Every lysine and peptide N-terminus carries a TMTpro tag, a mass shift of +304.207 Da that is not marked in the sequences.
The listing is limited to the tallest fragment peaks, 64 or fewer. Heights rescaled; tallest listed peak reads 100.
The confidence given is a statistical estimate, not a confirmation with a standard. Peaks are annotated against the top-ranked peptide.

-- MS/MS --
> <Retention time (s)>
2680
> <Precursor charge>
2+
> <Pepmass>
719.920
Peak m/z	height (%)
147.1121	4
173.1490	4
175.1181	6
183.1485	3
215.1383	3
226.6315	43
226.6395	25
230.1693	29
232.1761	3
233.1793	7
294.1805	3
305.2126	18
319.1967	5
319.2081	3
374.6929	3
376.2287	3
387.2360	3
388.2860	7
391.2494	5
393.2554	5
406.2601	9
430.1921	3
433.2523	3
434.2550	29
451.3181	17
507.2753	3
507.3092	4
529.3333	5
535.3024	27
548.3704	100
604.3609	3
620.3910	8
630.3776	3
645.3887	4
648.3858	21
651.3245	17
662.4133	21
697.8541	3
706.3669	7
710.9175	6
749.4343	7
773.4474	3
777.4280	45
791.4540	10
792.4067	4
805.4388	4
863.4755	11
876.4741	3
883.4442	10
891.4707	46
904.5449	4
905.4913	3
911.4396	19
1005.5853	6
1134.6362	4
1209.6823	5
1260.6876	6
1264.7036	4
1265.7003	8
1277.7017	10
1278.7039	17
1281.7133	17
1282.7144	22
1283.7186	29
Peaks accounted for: internal TL = 215.1383; intact tag = 305.2126; a1 = 406.2601; b1 = 434.2550; y1 = 451.3181; a2 = 507.3092; b2 = 535.3024; y2 = 548.3704; a3 = 620.3910; b3-H2O = 630.3776; y3-NH3 = 645.3887; b3 = 648.3858; y3 = 662.4133; p-H2O++ = 710.9175; a4 = 749.4343; y4-H2O = 773.4474; b4 = 777.4280; y4 = 791.4540; a5 = 863.4755; b5 = 891.4707; y5 = 904.5449; y6 = 1005.5853
Proposed sequence: ETLENPK
Estimated probability: 99%
PTMs: only the fixed ones
Calculated monoisotopic mass: 1437.8324 Da
Matched intensity: 52%
Bond coverage: 6 of 6
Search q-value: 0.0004

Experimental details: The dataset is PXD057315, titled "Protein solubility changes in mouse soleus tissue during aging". Derived from Mus musculus. The study examines how protein solubility changes in mouse soleus muscle during aging, profiling soluble and insoluble (insolubilome) protein fractions. Samples were multiplexed with 18-plex TMT, so each run holds a mix of conditions; the runs are basic pH reverse phase fractions of one TMT mix. Conditions of this sample: run type: fraction series; material: soleus muscle; fraction: 54. Protein cleavage by trypsin. Setup: Orbitrap Exploris 480, HCD.